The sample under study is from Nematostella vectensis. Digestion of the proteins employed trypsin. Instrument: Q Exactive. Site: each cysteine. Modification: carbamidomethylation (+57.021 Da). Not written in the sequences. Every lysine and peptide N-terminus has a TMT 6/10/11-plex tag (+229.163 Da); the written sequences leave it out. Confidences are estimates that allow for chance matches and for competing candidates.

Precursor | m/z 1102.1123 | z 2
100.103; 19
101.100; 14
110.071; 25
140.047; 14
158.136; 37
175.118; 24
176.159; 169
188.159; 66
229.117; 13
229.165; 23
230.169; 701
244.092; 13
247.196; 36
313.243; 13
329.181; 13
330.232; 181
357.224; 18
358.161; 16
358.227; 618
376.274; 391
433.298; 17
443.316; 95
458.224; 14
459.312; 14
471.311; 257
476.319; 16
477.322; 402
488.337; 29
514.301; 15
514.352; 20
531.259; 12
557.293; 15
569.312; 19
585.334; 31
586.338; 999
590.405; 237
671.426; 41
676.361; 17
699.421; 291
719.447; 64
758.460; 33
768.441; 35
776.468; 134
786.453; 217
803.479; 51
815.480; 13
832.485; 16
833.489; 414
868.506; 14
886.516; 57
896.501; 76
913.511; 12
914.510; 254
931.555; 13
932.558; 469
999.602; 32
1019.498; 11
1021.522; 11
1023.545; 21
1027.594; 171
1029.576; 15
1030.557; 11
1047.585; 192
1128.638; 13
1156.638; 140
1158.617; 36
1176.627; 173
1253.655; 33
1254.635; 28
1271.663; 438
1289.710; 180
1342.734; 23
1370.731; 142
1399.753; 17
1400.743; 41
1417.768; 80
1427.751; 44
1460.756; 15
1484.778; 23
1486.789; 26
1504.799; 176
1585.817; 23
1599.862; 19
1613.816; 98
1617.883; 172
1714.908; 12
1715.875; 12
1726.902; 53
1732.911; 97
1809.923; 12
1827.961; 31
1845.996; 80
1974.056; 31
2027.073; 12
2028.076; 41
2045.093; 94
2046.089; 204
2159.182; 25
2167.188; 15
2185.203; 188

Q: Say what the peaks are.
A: 376.274 = y1 +K; 477.322 = y2 +T; 590.405 = y3 +I; 719.447 = y4 +E; 776.468 = y5 +G; 833.489 = y6 +G; 932.558 = y7 +V; 1047.585 = y8 +D; 1176.627 = y9 +E; 1289.710 = y10 +L; 1417.768 = y11 +Q; 1504.799 = y12 +S; 1617.883 = y13 +L; 1732.911 = y14 +D; 1845.996 = y15 +I; 358.227 = b1 +Q; 471.311 = b2 +I; 586.338 = b3 +D; 699.421 = b4 +L; 786.453 = b5 +S; 914.510 = b6 +Q; 1027.594 = b7 +L; 1156.638 = b8 +E; 1271.663 = b9 +D; 1370.731 = b10 +V; 1427.751 = b11 +G; 1484.778 = b12 +G; 1613.816 = b13 +E; 1726.902 = b14 +I; 1827.961 = b15 +T; 459.312 = y2-H2O; 758.460 = y5-H2O; 815.480 = y6-H2O; 1029.576 = y8-H2O; 1030.557 = y8-NH3; 1158.617 = y9-H2O; 1399.753 = y11-H2O; 1400.743 = y11-NH3; 1486.789 = y12-H2O; 1599.862 = y13-H2O; 1714.908 = y14-H2O; 1715.875 = y14-NH3; 569.312 = b3-NH3; 768.441 = b5-H2O; 896.501 = b6-H2O; 1253.655 = b9-H2O; 1254.635 = b9-NH3; 1809.923 = b15-H2O; 330.232 = a1; 443.316 = a2; 671.426 = a4; 886.516 = a6; 999.602 = a7; 1128.638 = a8; 1342.734 = a10; 1585.817 = a13; 229.117 = internal ID; 244.092 = internal GGE; 329.181 = internal LSQ; 358.161 = internal LED; 458.224 = internal SQLE; 230.169 = intact tag

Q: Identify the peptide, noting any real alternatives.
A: QIDLSQLEDVGGEITK
Confidence in the match: secure

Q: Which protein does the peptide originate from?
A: HP domain-containing protein (NEMVEDRAFT_v1g203827, A7RY13), residues 819 to 834.

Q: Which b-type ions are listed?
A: b1, b2, b3, b4, b5, b6, b7, b8, b9, b10, b11, b12, b13, b14 and b15.

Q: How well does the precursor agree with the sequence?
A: The theoretical value, m/z 1102.1147, yields a relative error of -2.2 ppm.

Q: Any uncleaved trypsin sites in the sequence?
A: No site was missed.